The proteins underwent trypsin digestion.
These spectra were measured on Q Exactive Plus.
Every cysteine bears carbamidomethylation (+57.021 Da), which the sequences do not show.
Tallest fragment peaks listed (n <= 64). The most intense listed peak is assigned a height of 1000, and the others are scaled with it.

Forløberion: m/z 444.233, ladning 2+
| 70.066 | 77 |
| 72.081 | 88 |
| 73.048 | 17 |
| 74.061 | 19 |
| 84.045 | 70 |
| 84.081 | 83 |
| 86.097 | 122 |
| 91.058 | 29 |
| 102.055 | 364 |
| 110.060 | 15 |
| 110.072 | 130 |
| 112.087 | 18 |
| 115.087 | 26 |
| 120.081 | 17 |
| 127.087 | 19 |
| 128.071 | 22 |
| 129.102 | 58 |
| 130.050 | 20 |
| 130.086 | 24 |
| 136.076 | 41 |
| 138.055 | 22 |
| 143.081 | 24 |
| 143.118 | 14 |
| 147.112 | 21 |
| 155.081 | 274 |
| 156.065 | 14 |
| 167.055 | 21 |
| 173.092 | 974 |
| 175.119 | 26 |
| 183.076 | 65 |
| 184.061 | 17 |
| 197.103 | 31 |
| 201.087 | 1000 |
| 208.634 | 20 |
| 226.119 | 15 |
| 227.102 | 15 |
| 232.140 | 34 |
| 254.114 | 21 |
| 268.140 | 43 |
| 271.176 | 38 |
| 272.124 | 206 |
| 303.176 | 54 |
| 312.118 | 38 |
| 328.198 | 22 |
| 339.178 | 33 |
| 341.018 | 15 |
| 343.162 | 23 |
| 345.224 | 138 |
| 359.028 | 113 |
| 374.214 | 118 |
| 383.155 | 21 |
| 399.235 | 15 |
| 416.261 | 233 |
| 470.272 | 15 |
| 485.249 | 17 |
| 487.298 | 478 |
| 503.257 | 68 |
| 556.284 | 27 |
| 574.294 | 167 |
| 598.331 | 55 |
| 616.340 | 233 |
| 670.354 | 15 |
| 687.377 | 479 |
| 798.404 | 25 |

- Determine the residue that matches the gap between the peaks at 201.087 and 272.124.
  The separation is 71.037, consistent with alanine (A) at residue mass 71.037.

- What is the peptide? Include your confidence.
  AEAEAAGRI
Chance of being right: 0.99

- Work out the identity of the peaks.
  201.087 = b2 | 173.092 = a2 | 687.377 = y7 | 487.298 = y5 | 102.055 = imm. E | 416.261 = y4 | 616.340 = y6 | 272.124 = b3 | 345.224 = y3 | 86.097 = imm. L/I | 84.045 = imm. E-H2O | 183.076 = b2-H2O | 598.331 = y6-H2O | 271.176 = y2-NH3 | 115.087 = internal-AA-CO | 798.404 = y8-H2O | 143.081 = internal-AA | 343.162 = internal-AEAA | 328.198 = y3-NH3 | 254.114 = b3-H2O | 383.155 = b4-H2O | 208.634 = y4^2 | 112.087 = imm. R-NH3 | 670.354 = y7-NH3 | 470.272 = y5-NH3 | 399.235 = y4-NH3

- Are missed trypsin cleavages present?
  Yes; the enzyme missed 1, after R8.

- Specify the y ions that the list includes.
  y3, y4, y5, y6 and y7.

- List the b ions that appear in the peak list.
  b2 and b3.

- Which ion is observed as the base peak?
  The peak at m/z 201.087 belongs to b2, i.e. the first 2 residues (AE), charge 1+.